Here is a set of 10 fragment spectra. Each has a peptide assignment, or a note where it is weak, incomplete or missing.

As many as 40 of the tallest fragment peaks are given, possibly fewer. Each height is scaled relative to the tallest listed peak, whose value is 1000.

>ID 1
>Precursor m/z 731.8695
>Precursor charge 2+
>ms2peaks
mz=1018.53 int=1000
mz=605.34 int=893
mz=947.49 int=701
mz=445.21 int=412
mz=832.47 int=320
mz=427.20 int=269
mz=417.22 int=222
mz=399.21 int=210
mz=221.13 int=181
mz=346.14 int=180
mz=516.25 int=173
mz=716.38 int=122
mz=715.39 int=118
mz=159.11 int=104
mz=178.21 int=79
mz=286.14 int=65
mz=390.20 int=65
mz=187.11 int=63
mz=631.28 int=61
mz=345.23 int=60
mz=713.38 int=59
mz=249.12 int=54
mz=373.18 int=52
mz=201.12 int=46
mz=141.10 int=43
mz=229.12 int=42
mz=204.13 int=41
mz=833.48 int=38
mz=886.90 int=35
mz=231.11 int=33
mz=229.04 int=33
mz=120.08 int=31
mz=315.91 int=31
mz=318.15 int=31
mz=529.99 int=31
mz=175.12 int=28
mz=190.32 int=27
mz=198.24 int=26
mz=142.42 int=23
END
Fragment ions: 175.12: y1 +R, 345.23: y3 +AV, 605.34: y5 +PY, 832.47: y7 +VQ, 947.49: y8 +D, 1018.53: y9 +A, 346.14: b3 +(pyro)-EFS, 445.21: b4 +V, 516.25: b5 +A, 631.28: b6 +D, 716.38: y6-NH3, 427.20: b4-H2O, 231.11: a2, 318.15: a3, 417.22: a4, 159.11: internal-SV-CO, 187.11: internal-SV, 286.14: internal-VAD, 120.08: F immonium
Peptide: (pyro)-EFSVADVQPYAVR (0.75)

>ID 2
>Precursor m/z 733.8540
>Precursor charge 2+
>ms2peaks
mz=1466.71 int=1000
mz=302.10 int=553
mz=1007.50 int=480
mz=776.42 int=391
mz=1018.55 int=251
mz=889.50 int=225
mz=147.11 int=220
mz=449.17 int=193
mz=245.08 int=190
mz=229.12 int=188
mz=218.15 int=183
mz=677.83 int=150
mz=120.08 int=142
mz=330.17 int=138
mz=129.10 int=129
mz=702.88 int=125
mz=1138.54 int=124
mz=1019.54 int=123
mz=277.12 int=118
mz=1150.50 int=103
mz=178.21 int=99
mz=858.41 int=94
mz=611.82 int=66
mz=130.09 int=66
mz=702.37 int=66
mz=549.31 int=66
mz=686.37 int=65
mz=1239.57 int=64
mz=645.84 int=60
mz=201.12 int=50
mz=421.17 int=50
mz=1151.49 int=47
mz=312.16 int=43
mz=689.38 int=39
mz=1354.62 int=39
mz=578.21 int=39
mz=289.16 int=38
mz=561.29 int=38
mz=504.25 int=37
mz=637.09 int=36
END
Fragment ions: 147.11: y1 +K, 218.15: y2 +A, 561.29: y5 +DEV, 689.38: y6 +K, 776.42: y7 +S, 889.50: y8 +I, 1018.55: y9 +E, 611.82: y11²⁺ +GF, 245.08: b2 +(fo)-SE, 302.10: b3 +G, 449.17: b4 +F, 578.21: b5 +E, 1150.50: b10, 129.10: y1-H2O, 130.09: y1-NH3, 201.12: y2-NH3, 421.17: a4, 229.12: internal-EV, 277.12: internal-FE, 312.16: internal-EIS-H2O, 330.17: internal-EIS, 120.08: F immonium
Peptide: (fo)-SEGFEISKDEVAK (0.90)

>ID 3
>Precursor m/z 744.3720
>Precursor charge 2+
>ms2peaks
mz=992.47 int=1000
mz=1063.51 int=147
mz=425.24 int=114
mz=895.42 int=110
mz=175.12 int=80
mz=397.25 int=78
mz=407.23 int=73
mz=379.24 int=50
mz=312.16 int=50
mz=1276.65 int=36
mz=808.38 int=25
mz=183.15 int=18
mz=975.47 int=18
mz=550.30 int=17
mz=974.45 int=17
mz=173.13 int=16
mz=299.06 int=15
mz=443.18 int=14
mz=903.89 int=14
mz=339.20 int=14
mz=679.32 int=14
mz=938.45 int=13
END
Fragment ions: 175.12: y1 +R, 550.30: y4 +LFD, 808.38: y6 +EE, 895.42: y7 +S, 992.47: y8 +P, 1063.51: y9 +A, 312.16: b3 +(pyro)-ELS, 425.24: b4 +L, 938.45: b9, 974.45: y8-H2O, 407.23: b4-H2O, 397.25: a4, 443.18: internal-PSEE
Peptide: (pyro)-ELSLAPSEELFDR (0.70)

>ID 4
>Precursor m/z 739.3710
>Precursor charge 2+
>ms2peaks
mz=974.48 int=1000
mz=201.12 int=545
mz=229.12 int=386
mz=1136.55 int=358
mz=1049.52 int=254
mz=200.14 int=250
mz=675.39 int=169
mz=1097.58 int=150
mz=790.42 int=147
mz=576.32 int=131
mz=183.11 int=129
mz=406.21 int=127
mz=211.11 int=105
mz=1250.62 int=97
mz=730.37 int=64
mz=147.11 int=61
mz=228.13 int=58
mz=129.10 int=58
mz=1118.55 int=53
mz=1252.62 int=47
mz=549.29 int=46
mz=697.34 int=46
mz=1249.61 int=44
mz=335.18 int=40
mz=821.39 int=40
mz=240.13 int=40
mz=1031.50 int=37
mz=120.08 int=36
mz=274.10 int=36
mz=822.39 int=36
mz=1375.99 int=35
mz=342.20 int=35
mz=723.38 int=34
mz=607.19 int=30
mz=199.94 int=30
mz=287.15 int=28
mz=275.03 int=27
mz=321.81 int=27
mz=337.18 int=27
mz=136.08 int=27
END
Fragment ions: 147.11: y1 +K, 335.18: y3 +GM, 406.21: y4 +A, 576.32: y6 +GI, 675.39: y7 +V, 790.42: y8 +D, 1049.52: y10 +GW(ox), 1136.55: y11 +S, 1249.61: y12 +I, 229.12: b2 +EV, 342.20: b3 +I, 129.10: y1-H2O, 974.48: y9-H2O, 1031.50: y10-H2O, 1118.55: y11-H2O, 211.11: b2-H2O, 201.12: a2, 730.37: prec-H2O²⁺
Peptide: EVISGW(ox)DVGIAGMK (0.75)

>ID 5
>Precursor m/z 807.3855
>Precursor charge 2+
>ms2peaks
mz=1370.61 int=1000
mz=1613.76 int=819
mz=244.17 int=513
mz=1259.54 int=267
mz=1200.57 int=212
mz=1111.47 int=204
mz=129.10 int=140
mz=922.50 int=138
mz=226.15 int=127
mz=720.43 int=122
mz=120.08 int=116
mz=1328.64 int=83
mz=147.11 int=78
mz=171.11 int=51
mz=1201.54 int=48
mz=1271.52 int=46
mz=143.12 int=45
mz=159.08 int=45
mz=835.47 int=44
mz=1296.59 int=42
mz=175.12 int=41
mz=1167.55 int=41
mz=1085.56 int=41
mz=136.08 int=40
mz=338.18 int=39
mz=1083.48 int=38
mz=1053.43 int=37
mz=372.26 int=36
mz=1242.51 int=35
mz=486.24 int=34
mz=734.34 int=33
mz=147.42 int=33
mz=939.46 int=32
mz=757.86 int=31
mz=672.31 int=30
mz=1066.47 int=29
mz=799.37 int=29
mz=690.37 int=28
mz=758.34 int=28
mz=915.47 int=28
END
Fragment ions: 147.11: y1 +K, 244.17: y2 +P, 372.26: y3 +K, 915.47: y7, 1167.55: y9 +TE(na), 1296.59: y10 +E, 757.86: y12²⁺ +AF, 171.11: b2 +VA, 1111.47: b9, 1242.51: b10 +M, 1370.61: b11 +K, 734.34: b12²⁺ +P, 129.10: y1-H2O, 226.15: y2-H2O, 143.12: a2, 1083.48: a9, 1613.76: prec, 486.24: internal-PEMK, 120.08: F immonium
Peptide: VAFETEWPEMKPK plus a sodium ion in place of a proton (+21.982 Da), site not determined (0.90)

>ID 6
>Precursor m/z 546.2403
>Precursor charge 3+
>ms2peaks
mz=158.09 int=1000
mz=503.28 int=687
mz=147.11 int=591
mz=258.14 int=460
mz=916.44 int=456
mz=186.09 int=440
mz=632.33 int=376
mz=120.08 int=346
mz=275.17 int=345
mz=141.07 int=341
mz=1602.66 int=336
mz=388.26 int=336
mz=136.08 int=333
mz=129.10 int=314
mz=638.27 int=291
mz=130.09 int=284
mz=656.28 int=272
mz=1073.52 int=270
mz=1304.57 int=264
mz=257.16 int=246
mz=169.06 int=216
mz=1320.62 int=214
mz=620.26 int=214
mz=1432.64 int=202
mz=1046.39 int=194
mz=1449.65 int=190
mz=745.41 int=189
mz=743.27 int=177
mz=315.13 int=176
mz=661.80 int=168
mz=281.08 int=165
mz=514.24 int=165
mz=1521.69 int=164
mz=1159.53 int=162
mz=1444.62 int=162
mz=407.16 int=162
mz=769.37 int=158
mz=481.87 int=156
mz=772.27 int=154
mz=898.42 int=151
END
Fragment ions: 147.11: y1 +K, 275.17: y2 +Q, 388.26: y3 +L, 503.28: y4 +D, 632.33: y5 +E, 745.41: y6 +L, 1159.53: y9 +D(al)QF, 661.80: y10²⁺ +Y, 186.09: b2 +NA, 315.13: b3 +E, 129.10: y1-H2O, 130.09: y1-NH3, 257.16: y2-H2O, 258.14: y2-NH3, 1304.57: y10-H2O, 169.06: b2-NH3, 158.09: a2, 120.08: F immonium, 136.08: Y immonium
Peptide: NAEYDQFLEDLQK and an aluminium ion in place of three protons (+23.958 Da), position not fixed by the fragments (0.90)

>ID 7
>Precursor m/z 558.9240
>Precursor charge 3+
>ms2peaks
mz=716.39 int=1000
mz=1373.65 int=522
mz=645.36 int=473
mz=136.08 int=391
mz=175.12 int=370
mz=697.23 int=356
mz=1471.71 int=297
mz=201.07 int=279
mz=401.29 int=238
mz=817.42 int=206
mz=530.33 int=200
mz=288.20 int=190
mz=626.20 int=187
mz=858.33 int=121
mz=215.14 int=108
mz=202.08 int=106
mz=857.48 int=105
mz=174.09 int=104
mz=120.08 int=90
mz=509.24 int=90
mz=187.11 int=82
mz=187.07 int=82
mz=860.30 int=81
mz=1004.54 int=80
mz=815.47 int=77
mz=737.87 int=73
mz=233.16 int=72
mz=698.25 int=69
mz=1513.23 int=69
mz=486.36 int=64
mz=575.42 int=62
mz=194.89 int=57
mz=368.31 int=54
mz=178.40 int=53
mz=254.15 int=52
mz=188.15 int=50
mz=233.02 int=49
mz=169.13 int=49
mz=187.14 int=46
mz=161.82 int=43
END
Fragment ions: 175.12: y1 +R, 288.20: y2 +I, 401.29: y3 +L, 530.33: y4 +E, 645.36: y5 +D, 716.39: y6 +A, 815.47: y7 +V, 202.08: b2 +NS, 626.20: b6, 697.23: b7 +A, 860.30: b8 +Y, 174.09: a2, 187.07: internal-DA, 187.11: internal-SV, 136.08: Y immonium
Peptide: NSVGEDAYVADELIR, carrying an aluminium ion in place of three protons (+23.958 Da) at an undetermined site (0.90)

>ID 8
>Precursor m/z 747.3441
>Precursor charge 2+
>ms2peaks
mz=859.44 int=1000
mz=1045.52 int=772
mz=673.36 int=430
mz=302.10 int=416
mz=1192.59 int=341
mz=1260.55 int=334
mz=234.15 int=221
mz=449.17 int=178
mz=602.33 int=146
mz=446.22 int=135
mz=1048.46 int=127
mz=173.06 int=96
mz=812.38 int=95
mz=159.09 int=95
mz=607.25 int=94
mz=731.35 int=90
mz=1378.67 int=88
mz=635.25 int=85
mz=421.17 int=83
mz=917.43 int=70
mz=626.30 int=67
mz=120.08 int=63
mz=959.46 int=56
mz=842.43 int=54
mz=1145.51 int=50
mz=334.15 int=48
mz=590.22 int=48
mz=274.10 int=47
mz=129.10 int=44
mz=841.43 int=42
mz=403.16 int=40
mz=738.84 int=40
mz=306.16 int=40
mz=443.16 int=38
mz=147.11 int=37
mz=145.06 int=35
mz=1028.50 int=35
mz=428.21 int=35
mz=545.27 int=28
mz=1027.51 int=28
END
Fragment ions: 147.11: y1 +K, 234.15: y2 +S, 446.22: y4 +PD, 602.33: y5 +R, 673.36: y6 +A, 859.44: y7 +W, 1045.52: y8 +W, 1192.59: y9 +F, 1378.67: y11 +GE, 173.06: b2 +N(deam)G, 302.10: b3 +E, 449.17: b4 +F, 635.25: b5 +W, 1048.46: b8 +WAR, 1145.51: b9 +P, 1260.55: b10 +D, 129.10: y1-H2O, 428.21: y4-H2O, 841.43: y7-H2O, 1027.51: y8-H2O, 1028.50: y8-NH3, 145.06: a2, 274.10: a3, 421.17: a4, 607.25: a5, 738.84: prec-NH3²⁺, 306.16: internal-FW-CO, 334.15: internal-FW, 120.08: F immonium, 159.09: W immonium
Peptide: N(deam)GEFWWARPDSK (0.99)

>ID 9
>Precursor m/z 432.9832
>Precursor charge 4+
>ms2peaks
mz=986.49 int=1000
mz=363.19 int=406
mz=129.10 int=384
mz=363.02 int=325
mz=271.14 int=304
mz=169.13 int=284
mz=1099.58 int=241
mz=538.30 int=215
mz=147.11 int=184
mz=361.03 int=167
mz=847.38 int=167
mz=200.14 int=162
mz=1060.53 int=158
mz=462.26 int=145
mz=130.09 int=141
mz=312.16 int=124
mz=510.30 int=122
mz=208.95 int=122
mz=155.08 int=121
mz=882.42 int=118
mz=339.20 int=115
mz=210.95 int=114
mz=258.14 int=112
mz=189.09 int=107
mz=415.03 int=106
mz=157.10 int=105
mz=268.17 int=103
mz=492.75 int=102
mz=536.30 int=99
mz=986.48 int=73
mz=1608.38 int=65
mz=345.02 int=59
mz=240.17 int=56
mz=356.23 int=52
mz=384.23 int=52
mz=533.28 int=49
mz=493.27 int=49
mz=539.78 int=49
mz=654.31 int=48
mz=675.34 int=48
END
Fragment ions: 147.11: y1 +K, 363.19: y3 +SE, 462.26: y4 +V, 882.42: y8, 539.78: y10²⁺ +PV, 157.10: b2 +GV, 271.14: b3 +N, 384.23: b4 +L, 538.30: b6 +PG, 986.49: b10, 1099.58: b11 +L, 130.09: y1-NH3, 258.14: y2-H2O, 1060.53: y10-H2O, 129.10: a2, 356.23: a4, 510.30: a6, 155.08: internal-PG, 268.17: internal-LPG
Peptide: GVNLPGIPVDLPAVSEK plus an aluminium ion in place of three protons (+23.958 Da), site not determined (0.55) / GVNLPGLPVDLPAVSEK, carrying an aluminium ion in place of three protons (+23.958 Da) at an undetermined site (0.35)

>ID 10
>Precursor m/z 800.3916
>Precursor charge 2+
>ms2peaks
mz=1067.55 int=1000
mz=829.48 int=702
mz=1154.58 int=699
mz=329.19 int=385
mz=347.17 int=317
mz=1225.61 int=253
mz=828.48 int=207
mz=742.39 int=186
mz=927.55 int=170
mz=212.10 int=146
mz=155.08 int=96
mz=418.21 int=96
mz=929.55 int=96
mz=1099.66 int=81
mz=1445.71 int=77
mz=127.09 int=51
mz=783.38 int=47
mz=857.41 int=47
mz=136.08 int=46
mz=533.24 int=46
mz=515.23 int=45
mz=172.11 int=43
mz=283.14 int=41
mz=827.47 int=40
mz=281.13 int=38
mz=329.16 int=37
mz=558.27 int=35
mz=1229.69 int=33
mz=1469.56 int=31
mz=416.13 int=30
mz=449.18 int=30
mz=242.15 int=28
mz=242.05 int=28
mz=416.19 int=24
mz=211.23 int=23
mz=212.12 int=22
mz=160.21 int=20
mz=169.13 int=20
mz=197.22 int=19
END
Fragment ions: 329.19: y3 +GPR, 558.27: y5 +NN(deam), 742.39: y7 +AL, 857.41: y8 +D, 1067.55: y10 +PL, 1154.58: y11 +S, 1225.61: y12 +A, 1445.71: y14 +GY, 155.08: b2 +GP, 212.10: b3 +G, 533.24: b6 +YAS, 515.23: b6-H2O, 127.09: a2, 136.08: Y immonium
Peptide: GPGYASPLDALNN(deam)GPR (0.98)

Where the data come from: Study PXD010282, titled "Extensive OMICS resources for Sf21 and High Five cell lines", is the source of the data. Organisms in this study: Spodoptera frugiperda and Trichoplusia ni. The protease here was trypsin. Processing: isotope clusters collapsed and converted to charge 1; other peaks left as measured.